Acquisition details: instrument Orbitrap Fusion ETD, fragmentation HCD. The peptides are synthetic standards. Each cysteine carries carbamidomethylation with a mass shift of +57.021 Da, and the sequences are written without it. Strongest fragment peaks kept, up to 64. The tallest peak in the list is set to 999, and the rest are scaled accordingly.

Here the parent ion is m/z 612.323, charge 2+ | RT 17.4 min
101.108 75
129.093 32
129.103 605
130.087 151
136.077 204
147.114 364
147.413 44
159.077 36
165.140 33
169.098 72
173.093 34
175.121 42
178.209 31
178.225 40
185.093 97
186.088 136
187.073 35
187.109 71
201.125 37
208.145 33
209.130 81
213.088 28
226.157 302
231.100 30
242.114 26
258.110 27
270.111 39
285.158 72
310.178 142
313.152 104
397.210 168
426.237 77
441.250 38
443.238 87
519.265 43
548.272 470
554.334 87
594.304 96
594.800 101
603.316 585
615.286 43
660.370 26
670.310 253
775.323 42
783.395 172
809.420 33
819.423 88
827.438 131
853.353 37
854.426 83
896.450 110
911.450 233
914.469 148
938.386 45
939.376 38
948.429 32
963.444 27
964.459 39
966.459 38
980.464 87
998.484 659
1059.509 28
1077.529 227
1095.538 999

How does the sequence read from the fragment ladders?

Converting the precursor at m/z 612.323 (2+) to neutral mass gives 1222.631 Da.

y series (read from the C-terminus; start 19.018, water plus a proton):
y1 147.114: +128.096 = K
y2 310.178: +163.064 = Y
y3 397.210: +87.032 = S
y(n) 670.310: +273.100 = maybe C(+57.02) + L/I, or S + W; order not shown
y(n) 783.395: +113.085 = L/I
y(n) 854.426: +71.031 = A
y(n) 911.450: +57.024 = G
y(n) 998.484: +87.034 = S
y(n) 1095.538: +97.054 = P
Beyond the last y ion, up to the whole peptide (MH+): 128.10 = K

b series (read from the N-terminus; start 1.007, a proton):
b2 226.157: +225.150 = maybe K + P; order not shown
b(n) 441.250: +215.093 = maybe N + T, or Q + S; order not shown
b(n) 554.334: +113.084 = L/I
b(n) 827.438: +273.104 = maybe C(+57.02) + L/I, or S + W; order not shown
b(n) 914.469: +87.031 = S
b(n) 1077.529: +163.060 = Y
Last b -> MH+ - H2O (whole peptide): 128.10 = K

These steps get as far as KPSGAL<273.104>SYK, leaving the gaps open. L stands for leucine or isoleucine, which have the same mass.

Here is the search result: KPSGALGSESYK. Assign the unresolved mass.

GSE weighs 273.096, for the gap of 273.104.
Calculated mass 1222.619 Da; observed 1222.631 Da.

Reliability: 99%
Annotated peaks: 147.114: y1 +K, 310.178: y2 +Y, 397.210: y3 +S, 670.310: y6 +GSE, 783.395: y7 +L, 854.426: y8 +A, 911.450: y9 +G, 998.484: y10 +S, 1095.538: y11 +P, 548.272: y11^2+, 226.157: b2 +KP, 441.250: b5 +SGA, 554.334: b6 +L, 827.438: b9 +GSE, 914.469: b10 +S, 1077.529: b11 +Y, 129.103: y1-H2O, 130.087: y1-NH3, 208.145: b2-H2O, 209.130: b2-NH3, 809.420: b9-H2O, 896.450: b10-H2O, 1059.509: b11-H2O, 101.108: a1, 603.316: prec-H2O^2+, 185.093: int(PS), 242.114: int(PSG), 313.152: int(PSGA), 426.237: int(PSGAL), 136.077: imm. Y